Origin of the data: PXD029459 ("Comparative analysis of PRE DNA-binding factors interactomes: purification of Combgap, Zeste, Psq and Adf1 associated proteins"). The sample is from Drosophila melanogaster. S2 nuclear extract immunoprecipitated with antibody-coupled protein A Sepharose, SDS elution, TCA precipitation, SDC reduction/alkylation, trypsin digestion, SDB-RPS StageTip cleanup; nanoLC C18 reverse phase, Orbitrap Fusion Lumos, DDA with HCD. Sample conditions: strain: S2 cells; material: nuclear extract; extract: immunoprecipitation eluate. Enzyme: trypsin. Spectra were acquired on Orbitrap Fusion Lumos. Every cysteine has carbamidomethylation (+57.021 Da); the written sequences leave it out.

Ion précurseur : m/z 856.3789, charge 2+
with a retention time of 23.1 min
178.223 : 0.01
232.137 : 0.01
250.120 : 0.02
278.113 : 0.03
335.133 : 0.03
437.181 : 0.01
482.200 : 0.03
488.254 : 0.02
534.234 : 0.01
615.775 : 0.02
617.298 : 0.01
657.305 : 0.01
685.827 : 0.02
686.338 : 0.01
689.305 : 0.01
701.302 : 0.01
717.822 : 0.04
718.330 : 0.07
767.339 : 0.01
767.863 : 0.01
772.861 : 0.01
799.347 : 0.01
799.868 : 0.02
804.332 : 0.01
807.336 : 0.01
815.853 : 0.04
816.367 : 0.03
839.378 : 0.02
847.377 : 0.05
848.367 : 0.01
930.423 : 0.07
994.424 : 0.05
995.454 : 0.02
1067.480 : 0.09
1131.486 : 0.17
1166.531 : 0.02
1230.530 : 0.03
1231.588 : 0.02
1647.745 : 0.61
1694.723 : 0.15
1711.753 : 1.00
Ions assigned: y9 (1131.49) | y9-CH4SO (1067.48) | b6 (718.33) | y8-CH4SO (930.42) | b8 (994.42) | y7 (847.38) | y12++ (717.82) | b4 (482.20) | b3 (335.13) | b2 (278.11) | y10 (1230.53) | y4 (488.25) | y10++ (615.78) | a2 (250.12) | b6-NH3 (701.30) | y13++ (799.35) | y11++ (689.31) | y5 (617.30) | y2 (232.14)
Candidates, best first:
- NYGFVHM(+15.99)ETEQQGR (confidence 99%)
Calculated mass: 1710.7420 Da; Precursor error: +0.7 ppm; Backbone bonds with an ion: 11 of 13; Organism: Drosophila melanogaster; Precursor neutral mass: 1710.743 Da